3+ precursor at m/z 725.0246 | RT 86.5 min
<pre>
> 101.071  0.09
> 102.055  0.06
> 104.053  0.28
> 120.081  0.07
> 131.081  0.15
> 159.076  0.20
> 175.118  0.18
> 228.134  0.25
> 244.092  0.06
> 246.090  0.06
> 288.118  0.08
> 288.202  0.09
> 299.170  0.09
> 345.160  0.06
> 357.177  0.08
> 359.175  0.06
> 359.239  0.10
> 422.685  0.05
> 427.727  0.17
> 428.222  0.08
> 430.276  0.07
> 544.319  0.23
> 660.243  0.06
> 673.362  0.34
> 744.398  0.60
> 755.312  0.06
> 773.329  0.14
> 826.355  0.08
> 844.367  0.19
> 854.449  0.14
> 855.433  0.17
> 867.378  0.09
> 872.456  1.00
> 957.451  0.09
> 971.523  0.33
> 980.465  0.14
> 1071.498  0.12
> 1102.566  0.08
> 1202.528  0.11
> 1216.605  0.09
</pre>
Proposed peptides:
* SAEEDQLALNMVQAENAALR (99%)
PTMs: none
Elemental formula: C89H149N27O34S
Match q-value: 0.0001
Peak annotations: immonium Q (101.07) | immonium E (102.06) | immonium M (104.05) | a2 (131.08) | b2 (159.08) | y1 (175.12) | LN internal (228.13) | DQ internal (244.09) | NM internal (246.09) | b3 (288.12) | y2 (288.20) | ALN internal (299.17) | NMV internal (345.16) | DQL internal (357.18) | LNM internal (359.18) | y3 (359.24) | y8-H2O²⁺ (427.73) | y8-NH3²⁺ (428.22) | y4 (430.28) | y5 (544.32) | b6 (660.24) | y6 (673.36) | y7 (744.40) | b7-H2O (755.31) | b7 (773.33) | b8-H2O (826.36) | b8 (844.37) | y8-H2O (854.45) | y8-NH3 (855.43) | y8 (872.46) | b9 (957.45) | y9 (971.52) | b10 (1071.50) | y10 (1102.57) | b11 (1202.53) | y11 (1216.61)

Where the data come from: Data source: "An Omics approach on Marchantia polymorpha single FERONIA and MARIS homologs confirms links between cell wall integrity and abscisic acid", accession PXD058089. The origin of the sample is Marchantia polymorpha. Experimental condition: run type: fraction series; material: thallus with rhizoids; pooled conditions: Tak-1, Tak-2, Mpfer-1, Mpmri-1; extract: strong cation exchange fractionation; fraction: SCX fraction 5. Proteins were proteolysed with trypsin. Fragmentation was carried out by HCD, with Q Exactive Plus as the instrument.